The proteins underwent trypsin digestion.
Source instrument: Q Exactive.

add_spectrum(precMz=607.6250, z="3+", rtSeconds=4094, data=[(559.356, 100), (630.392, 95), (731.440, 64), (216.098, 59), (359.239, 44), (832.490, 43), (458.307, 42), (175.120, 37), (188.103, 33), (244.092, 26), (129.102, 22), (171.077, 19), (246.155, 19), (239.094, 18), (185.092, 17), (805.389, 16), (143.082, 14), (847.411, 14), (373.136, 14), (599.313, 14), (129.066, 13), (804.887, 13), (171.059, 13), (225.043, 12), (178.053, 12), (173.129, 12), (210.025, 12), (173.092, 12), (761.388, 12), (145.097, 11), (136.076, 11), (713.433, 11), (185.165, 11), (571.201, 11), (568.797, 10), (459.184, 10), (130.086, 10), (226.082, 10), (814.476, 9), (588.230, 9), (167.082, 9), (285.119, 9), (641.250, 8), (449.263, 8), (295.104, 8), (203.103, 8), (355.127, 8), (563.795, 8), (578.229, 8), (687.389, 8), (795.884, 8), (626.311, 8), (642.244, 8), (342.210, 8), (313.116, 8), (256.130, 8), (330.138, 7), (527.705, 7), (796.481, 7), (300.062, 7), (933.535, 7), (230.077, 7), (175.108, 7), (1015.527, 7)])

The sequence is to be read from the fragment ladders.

Precursor record: m/z 607.6250 | charge 3+ | neutral mass 1819.853 Da.

y ladder (C-terminus first), start = water + proton (19.018):
y1 175.120: +156.102 = R
y2 246.155: +71.035 = A
y3 359.239: +113.084 = L/I
y4 458.307: +99.068 = V
y5 559.356: +101.049 = T
y6 630.392: +71.036 = A
y7 731.440: +101.048 = T
y8 832.490: +101.050 = T
y9 933.535: +101.045 = T
The last y ion falls 887.33 short of MH+, which corresponds to residues not identified by this step

b ions read from the N-terminal end; the starting point is a proton (1.007):
b2 216.098: +215.091 = a mass that would fit N + T, or Q + S
b3 330.138: +114.040 = N
b4 459.184: +129.046 = E
b5 588.230: +129.046 = E

From b 588.230, y 933.535 and the neutral mass: 300.10 = a mass that would fit H + Y, or N + W

The steps fix (215.091 Da)NEE(300.10 Da)TTTATVLAR, where a mass stands for residues that they leave open. Each L may be isoleucine.

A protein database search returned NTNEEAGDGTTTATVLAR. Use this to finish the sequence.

Gap 215.091 -> NT (215.091)
Gap 300.10 -> AGDG (300.107)
The whole peptide comes to 1819.855 Da, against 1819.853 measured.

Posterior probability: 99%
Assignments:
ion	m/z
internal AG	129.066
internal TA-CO	145.097
internal TA	173.092
internal TT-CO	175.108
y_1	175.120
internal TT-H2O	185.092
a_2	188.103
internal TT	203.103
b_2	216.098
internal NE-H2O	226.082
internal GDG	230.077
internal NE	244.092
y_2	246.155
b_3-NH3	313.116
b_3	330.138
y_3-NH3	342.210
internal NEE-H2O	355.127
y_3	359.239
internal NEE	373.136
y_4	458.307
b_4	459.184
y_5	559.356
b_5-NH3	571.201
b_5	588.230
y_6	630.392
b_6-H2O	641.250
b_6-NH3	642.244
y_7-H2O	713.433
y_7	731.440
y_8-H2O	814.476
y_8	832.490
y_9	933.535